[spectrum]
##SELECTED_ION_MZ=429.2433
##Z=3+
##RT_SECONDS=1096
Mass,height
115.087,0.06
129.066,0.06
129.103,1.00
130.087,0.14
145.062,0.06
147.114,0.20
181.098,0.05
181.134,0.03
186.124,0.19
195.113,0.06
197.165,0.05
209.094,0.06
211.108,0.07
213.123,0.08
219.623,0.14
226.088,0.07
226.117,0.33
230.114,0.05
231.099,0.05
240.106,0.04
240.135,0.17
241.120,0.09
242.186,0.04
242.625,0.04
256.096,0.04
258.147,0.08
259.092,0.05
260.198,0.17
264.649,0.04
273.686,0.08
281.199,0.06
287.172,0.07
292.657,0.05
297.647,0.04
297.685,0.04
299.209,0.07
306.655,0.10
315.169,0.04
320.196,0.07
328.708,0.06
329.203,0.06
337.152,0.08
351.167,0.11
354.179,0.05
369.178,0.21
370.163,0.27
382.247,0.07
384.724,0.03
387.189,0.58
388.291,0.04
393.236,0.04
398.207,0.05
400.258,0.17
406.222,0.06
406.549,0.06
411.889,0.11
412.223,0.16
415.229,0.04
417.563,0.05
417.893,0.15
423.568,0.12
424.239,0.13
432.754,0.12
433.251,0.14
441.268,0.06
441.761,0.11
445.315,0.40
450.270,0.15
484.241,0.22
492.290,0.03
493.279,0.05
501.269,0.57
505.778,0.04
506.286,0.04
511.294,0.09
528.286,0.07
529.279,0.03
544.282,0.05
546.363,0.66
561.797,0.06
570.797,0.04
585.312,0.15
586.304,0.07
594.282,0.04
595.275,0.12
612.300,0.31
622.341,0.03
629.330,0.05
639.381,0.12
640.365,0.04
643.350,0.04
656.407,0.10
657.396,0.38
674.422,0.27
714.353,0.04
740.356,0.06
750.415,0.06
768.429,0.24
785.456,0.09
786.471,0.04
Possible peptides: {"KEEPQQTGKLK": "confident"}
PTMs: none
Formula: C55H96N16O19
Theoretical neutral mass: 1284.7038 Da
Precursor error: +3.3 ppm
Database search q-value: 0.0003
Neutral mass: 1284.708 Da
Marked peaks:
y1-H2O 129.103
y5 546.363
b3 387.189
y4 445.315
y6-NH3 657.396
b5 612.300
b3-NH3 370.163
y6 674.422
b4 484.241
b3-H2O 369.178
y1 147.114
internal-GK 186.124
y2 260.198
internal-TGKL 400.258
b2-H2O 240.135
y8²⁺ 450.270
y1-NH3 130.087
b5-NH3 595.275
parent-NH3³⁺ 423.568
y8-NH3²⁺ 441.761
b5²⁺ 306.655
y6-H2O 656.407
b2-NH3 241.120
y7-NH3 785.456
y5²⁺ 273.686
b2 258.147
internal-TGK 287.172
internal-GKL 299.209
y6-NH3²⁺ 329.203
y8-H2O²⁺ 441.268
b6 740.356
b10-NH3²⁺ 561.797
y6-H2O²⁺ 328.708
internal-EE 259.092
internal-PQQ 354.179
internal-EE-CO 231.099
internal-QT 230.114
y3 388.291
y10-NH3²⁺ 570.797
internal-QTGK 415.229
b5-H2O²⁺ 297.647
b4²⁺ 242.625
y2-H2O 242.186

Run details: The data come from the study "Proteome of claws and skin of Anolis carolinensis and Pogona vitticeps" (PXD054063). The study covers Anolis carolinensis and Pogona vitticeps. The study tests whether genes linked to claws (hair keratin homologs and epidermal differentiation complex genes EDYM1 and EDCCs) are expressed as proteins in lizard claws. Claws or claw-bearing toes and skin of the green anole and bearded dragon were compared by shotgun proteomics. Recorded for this sample: material: back skin. Digestion of the proteins employed trypsin. The mass spectrometer used was Orbitrap Exploris 480, with HCD as the fragmentation method.